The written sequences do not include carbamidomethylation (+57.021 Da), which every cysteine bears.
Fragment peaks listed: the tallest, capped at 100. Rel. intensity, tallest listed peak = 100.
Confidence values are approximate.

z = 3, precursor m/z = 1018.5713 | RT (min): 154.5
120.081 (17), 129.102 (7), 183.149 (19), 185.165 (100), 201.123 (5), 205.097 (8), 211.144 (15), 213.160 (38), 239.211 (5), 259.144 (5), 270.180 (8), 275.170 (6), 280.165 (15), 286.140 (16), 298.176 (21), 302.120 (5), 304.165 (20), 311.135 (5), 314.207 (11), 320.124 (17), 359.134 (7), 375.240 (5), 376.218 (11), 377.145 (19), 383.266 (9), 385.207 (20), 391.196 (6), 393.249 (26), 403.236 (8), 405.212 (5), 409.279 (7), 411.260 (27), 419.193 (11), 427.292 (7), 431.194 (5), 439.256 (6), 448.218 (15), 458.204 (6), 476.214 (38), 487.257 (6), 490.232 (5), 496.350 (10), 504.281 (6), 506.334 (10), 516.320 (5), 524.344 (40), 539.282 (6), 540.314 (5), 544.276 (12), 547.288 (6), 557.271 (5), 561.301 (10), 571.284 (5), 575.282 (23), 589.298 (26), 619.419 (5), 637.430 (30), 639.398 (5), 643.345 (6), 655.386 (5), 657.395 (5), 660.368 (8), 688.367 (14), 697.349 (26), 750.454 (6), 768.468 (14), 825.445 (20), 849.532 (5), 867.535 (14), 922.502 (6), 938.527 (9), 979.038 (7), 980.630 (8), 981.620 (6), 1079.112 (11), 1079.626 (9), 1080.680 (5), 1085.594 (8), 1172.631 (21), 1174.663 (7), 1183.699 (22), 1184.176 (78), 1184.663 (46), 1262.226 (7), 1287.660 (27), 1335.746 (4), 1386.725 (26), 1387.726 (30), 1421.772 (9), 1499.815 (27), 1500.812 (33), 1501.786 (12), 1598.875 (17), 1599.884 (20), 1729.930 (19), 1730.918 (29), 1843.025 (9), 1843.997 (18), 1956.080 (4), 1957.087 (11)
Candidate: VIGDFGVPISILIMVLVDSFIKGTYTQK
Estimated probability: 0.99
Modifications: none
Elemental formula: C144H233N31O39S
Monoisotopic mass: 3052.6923 Da
Bond coverage: 20 of 27
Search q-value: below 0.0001
Protein match: Band 3 anion transport protein (Slc4a1, P04919)
Position in protein: 622-649
Protein's organism: Mus musculus
Residues whose order the peaks leave open: V1-I2, F5-G6, P8-I11, G23-T24, Q27-K28
Interpreted peaks: 275.170 is y(2) +QK, 376.218 is y(3) +T, 539.282 is y(4) +Y, 697.349 is y(6) +GT, 825.445 is y(7) +K, 938.527 is y(8) +I, 1085.594 is y(9) +F, 1172.631 is y(10) +S, 1287.660 is y(11) +D, 1386.725 is y(12) +V, 1499.815 is y(13) +L, 1598.875 is y(14) +V, 1729.930 is y(15) +M, 1843.025 is y(16) +I, 1956.080 is y(17) +L, 213.160 is b(2) +VI, 270.180 is b(3) +G, 385.207 is b(4) +D, 589.298 is b(6) +FG, 688.367 is b(7) +V, 129.102 is y(1)-H2O, 1174.663 is y(21)-H2O²⁺, 571.284 is b(6)-H2O, 185.165 is a(2), 561.301 is a(6), 660.368 is a(7), 280.165 is internal PIS-H2O, 286.140 is internal IGD, 298.176 is internal PIS, 304.165 is internal FGV, 314.207 is internal ISI, 320.124 is internal GDF, 377.145 is internal GDFG, 411.260 is internal PISI, 419.193 is internal DFGV, 427.292 is internal ISIL, 524.344 is internal PISIL, 637.430 is internal PISILI, 120.081 is Imm-F, 1387.726 is y(12) isotope, 1500.812 is y(13) isotope, 1599.884 is y(14) isotope, 1730.918 is y(15) isotope

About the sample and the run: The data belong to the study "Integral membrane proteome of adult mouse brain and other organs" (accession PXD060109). The sample comes from Mus musculus. Sample details: genotype: wild type; material: lung; extract: integral membrane fraction (carbonate-extracted); time: adult. Peptides were produced with trypsin as the protease.